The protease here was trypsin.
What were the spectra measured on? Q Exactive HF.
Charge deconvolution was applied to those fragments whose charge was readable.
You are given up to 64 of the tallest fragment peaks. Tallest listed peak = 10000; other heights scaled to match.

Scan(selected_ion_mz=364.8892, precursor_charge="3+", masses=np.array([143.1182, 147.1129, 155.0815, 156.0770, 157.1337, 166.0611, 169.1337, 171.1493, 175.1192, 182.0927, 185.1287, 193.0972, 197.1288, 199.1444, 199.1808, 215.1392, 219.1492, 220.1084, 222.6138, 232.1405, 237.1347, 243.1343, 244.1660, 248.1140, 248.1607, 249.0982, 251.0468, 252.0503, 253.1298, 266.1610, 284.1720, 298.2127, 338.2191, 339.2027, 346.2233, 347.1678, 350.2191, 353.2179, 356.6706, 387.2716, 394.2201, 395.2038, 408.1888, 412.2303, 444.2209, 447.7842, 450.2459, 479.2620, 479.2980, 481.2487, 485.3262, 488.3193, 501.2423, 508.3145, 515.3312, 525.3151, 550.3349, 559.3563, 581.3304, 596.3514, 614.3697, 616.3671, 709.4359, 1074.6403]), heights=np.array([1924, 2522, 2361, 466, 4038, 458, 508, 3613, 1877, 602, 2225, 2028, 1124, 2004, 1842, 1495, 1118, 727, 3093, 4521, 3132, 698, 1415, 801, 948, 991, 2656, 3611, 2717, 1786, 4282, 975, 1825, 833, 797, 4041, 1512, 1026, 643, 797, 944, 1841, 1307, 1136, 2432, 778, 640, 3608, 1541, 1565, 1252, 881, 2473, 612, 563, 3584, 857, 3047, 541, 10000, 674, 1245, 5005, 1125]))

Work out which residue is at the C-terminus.
Lysine (K).

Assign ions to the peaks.
596.3514: y5; 709.4359: y6; 284.1720: y2; 525.3151: y4; 253.1298: b3-H2O; 147.1129: y1; 395.2038: y3-NH3; 266.1610: y2-H2O; 479.2980: b5-H2O; 412.2303: y3; 298.2127: internal ALL; 394.2201: y3-H2O; 550.3349: b6-H2O; 450.2459: internal ALQH; 182.0927: b2-H2O

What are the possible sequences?
- QAALLALQHK - very strong

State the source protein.
Pericentriolar material 1 protein (Pcm1, Q9R0L6), residues 300 to 309.

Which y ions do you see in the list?
y1, y2, y3, y4, y5 and y6.

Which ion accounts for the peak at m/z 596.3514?
Peak m/z 596.3514 -> y5: the last 5 residues (ALQHK), charge 1+.